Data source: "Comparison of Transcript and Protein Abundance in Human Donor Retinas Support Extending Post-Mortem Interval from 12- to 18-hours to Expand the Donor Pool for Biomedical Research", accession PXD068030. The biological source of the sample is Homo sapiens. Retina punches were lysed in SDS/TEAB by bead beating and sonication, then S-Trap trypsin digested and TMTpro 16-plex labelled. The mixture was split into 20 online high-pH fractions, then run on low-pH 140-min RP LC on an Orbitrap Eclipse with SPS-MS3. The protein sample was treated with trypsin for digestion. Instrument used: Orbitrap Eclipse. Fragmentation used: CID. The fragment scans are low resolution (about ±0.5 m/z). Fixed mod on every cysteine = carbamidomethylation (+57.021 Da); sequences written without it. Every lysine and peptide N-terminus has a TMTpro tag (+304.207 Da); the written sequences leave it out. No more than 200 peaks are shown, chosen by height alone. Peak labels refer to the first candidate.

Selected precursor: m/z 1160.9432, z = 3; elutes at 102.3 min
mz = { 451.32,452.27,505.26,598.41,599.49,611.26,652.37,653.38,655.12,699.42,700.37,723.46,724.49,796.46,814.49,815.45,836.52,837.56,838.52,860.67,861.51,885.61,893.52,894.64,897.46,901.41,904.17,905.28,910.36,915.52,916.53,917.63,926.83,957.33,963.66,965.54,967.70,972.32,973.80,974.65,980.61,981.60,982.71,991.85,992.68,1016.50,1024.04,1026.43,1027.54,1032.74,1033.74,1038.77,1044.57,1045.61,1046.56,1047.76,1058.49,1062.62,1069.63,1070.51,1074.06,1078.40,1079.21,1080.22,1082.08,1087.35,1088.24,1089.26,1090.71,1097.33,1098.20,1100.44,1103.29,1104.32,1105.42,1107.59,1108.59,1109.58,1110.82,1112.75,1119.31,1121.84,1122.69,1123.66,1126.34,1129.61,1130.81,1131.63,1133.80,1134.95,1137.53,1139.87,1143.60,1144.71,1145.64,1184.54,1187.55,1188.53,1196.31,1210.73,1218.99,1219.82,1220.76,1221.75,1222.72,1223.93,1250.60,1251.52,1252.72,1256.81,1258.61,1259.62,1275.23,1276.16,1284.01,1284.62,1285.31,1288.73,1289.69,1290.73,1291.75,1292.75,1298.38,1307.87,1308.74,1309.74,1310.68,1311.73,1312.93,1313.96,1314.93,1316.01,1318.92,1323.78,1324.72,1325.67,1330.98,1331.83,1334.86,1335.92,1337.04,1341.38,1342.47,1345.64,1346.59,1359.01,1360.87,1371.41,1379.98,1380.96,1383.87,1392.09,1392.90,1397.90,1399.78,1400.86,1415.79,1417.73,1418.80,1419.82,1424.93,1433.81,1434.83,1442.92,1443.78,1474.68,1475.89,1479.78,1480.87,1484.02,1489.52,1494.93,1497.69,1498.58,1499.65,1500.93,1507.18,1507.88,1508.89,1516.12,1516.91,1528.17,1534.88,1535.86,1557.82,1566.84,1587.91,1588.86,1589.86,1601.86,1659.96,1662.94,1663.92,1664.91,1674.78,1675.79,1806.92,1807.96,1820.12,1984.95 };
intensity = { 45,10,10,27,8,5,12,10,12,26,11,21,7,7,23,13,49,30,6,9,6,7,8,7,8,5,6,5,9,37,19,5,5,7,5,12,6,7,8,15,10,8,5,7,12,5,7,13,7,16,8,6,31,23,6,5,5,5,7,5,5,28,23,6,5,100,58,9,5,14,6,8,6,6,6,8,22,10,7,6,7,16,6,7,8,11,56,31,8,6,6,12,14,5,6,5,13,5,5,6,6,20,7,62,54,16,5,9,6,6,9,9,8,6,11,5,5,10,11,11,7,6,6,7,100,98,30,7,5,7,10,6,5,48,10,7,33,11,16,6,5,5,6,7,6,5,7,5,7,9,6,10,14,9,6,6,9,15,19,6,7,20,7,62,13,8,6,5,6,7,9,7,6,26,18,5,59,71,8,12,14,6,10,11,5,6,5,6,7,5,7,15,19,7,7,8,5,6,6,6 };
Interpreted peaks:
| m/z | ion |
|---|---|
| 451.32 | y1 |
| 452.27 | y1 13C |
| 505.26 | b2 |
| 598.41 | y2 |
| 599.49 | y2 13C |
| 652.37 | b3 |
| 699.42 | y3 |
| 700.37 | y3 13C |
| 723.46 | b4 |
| 724.49 | b4 13C |
| 796.46 | y4-H2O |
| 814.49 | y4 |
| 815.45 | y4 13C |
| 836.52 | b5 |
| 837.56 | b5 13C |
| 860.67 | b14++ |
| 893.52 | b6 |
| 897.46 | y5-H2O |
| 915.52 | y5 |
| 916.53 | y5 13C |
| 980.61 | b7 |
| 981.60 | b7 13C |
| 1032.74 | b18++ |
| 1044.57 | y6 |
| 1045.61 | y6 13C |
| 1087.35 | y17++ |
| 1097.33 | b19++ |
| 1108.59 | b8 |
| 1109.58 | b8 13C |
| 1130.81 | y18++ |
| 1221.75 | b9 |
| 1222.72 | b9 13C |
| 1284.01 | b22++ |
| 1288.73 | y8 |
| 1308.74 | b10 |
| 1309.74 | b10 13C |
| 1417.73 | y9 |
| 1516.91 | b12-H2O |
| 1534.88 | b12 |
| 1535.86 | b12 13C |
| 1587.91 | y11 |
| 1588.86 | y11 13C |
| 1662.94 | b13 |
| 1663.92 | b13 13C |
| 1674.78 | y12 |
| 1675.79 | y12 13C |
| 1806.92 | b15 |
| 1807.96 | b15 13C |
Assignment: SLFAIGSQLSPEQGSSGIEMLETDTFK
Chance of being right: 99%
Mods: only the fixed ones
Molecular formula: C141[13C]14H248N32[15N]4O51S
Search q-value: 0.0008
Precursor neutral mass: 3479.808 Da
Termini: one end was not made by the enzyme
Residues whose order the peaks leave open: S1-L2, P11-E12, G17-I18, M20-L21